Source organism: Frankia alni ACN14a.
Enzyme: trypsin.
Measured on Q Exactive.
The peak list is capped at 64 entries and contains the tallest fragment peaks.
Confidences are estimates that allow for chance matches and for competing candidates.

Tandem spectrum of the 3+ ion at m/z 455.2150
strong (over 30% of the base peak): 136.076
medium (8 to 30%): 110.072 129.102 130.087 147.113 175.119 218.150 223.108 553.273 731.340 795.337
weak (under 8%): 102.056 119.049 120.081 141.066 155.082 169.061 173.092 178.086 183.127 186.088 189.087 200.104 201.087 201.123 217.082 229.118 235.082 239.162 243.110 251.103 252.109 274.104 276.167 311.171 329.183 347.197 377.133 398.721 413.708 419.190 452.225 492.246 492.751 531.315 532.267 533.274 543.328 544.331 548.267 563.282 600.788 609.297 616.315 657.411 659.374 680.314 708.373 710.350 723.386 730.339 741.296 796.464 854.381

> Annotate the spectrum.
{"y(1)": 147.113, "y(2)": 218.150, "y(3)": 347.197, "y(5)": 531.315, "y(6)": 659.374, "y(7)²⁺": 398.721, "y(9)²⁺": 492.751, "y(11)²⁺": 600.788, "b(2)": 251.103, "y(1)-H2O": 129.102, "y(1)-NH3": 130.087, "y(2)-NH3": 201.123, "y(3)-H2O": 329.183, "y(10)-H2O²⁺": 548.267, "a(2)": 223.108, "EA-CO internal": 173.092, "SE-CO internal": 189.087, "QA internal": 200.104, "EA internal": 201.087, "SE internal": 217.082, "SEG internal": 274.104, "imm E": 102.056, "imm H": 110.072, "imm Y": 136.076}

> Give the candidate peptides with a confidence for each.
YSEGMHQAIEAK
ID confidence: confident, 99%